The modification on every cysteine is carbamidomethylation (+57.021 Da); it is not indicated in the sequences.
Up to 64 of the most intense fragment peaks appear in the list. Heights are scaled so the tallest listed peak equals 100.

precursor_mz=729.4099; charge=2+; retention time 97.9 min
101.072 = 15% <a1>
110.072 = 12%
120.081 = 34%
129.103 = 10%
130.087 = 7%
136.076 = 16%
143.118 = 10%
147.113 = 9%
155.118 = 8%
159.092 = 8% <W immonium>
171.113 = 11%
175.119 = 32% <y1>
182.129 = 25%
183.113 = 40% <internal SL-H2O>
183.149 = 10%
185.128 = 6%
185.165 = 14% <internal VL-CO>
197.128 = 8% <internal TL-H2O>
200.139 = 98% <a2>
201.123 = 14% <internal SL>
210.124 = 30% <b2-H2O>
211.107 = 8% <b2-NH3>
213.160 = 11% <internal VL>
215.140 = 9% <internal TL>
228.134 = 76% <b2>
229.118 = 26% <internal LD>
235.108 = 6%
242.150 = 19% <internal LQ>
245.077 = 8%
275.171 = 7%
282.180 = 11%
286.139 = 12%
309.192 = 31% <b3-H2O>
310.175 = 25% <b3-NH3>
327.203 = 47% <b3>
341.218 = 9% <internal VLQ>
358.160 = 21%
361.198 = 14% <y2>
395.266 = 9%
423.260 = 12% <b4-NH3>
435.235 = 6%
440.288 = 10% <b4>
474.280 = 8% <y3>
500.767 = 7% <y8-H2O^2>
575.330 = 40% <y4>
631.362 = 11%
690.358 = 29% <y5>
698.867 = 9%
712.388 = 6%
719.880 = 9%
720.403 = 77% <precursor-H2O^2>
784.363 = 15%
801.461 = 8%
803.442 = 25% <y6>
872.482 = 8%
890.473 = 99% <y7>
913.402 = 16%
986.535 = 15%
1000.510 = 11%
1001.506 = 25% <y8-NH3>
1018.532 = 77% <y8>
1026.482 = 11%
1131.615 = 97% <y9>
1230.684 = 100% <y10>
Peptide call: QVVLQSLDTLWR (prob. 99%)
Calculated mass: 1456.8038 Da
Mass error: +1.0 ppm
Intensity explained: 76%
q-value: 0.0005
Protein: Protein translocase subunit SecA (secA, A0A3G8M881)
Precursor neutral mass: 1456.805 Da

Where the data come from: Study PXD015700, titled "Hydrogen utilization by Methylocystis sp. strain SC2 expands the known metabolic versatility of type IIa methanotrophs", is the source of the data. Sample source (organism): Methylocystis hydrogenophila. The study tests whether the type IIa methanotroph Methylocystis sp. strain SC2 can use hydrogen together with methane to raise biomass and protein yield. Cultures were grown at different CH4/O2 ratios with or without added H2, and their proteomes were compared by label-free proteomics. Experimental condition: strain: SC2; material: cells. Proteins were cut into peptides with trypsin. Run on Q Exactive.